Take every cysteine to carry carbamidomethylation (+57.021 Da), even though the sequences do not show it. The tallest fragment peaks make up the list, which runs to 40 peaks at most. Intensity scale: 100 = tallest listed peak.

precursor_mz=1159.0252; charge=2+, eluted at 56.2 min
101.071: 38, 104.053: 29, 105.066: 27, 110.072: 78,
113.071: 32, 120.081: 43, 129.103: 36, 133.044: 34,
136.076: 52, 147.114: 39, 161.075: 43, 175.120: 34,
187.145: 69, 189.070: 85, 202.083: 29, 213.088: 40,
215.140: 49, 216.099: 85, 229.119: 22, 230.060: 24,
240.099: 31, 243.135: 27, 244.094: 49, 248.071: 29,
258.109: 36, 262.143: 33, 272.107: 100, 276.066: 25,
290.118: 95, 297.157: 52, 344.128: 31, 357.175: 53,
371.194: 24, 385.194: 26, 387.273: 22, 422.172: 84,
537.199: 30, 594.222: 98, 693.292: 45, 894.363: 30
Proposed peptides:
#1 GMTLEQMIDQLYSNVGDCDK | 0.90
Precursor mass error: +12.3 ppm
Share of listed intensity explained: 76%
Bonds covered: 9 of 19
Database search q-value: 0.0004
Precursor neutral mass: 2316.036 Da
Residues whose order the peaks leave open: G1-M2, L4-Y12, S13-N14
Assigned peaks:
147.114 y1
262.143 y2
422.172 y3
537.199 y4
594.222 y5
693.292 y6
894.363 y8
189.070 b2
290.118 b3
129.103 y1-H2O
272.107 b3-H2O
385.194 b4-H2O
161.075 a2
187.145 int(TL-CO)
202.083 int(SN)
215.140 int(TL)
216.099 int(DQ-CO)
229.119 int(ID)
240.099 int(EQ-H2O)
243.135 int(LE)
244.094 int(DQ)
248.071 int(DC-CO)
258.109 int(EQ)
276.066 int(DC)
371.194 int(LEQ)
101.071 imm(Q)
104.053 imm(M)
133.044 imm(C(cam))
136.076 imm(Y)

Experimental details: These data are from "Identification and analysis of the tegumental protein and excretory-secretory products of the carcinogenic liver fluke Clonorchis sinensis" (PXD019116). Species in the dataset: Rattus norvegicus and Clonorchis sinensis. Recorded for this sample: time: adult stage. The enzyme used for digestion was trypsin. The peptides were measured on LTQ Orbitrap Elite.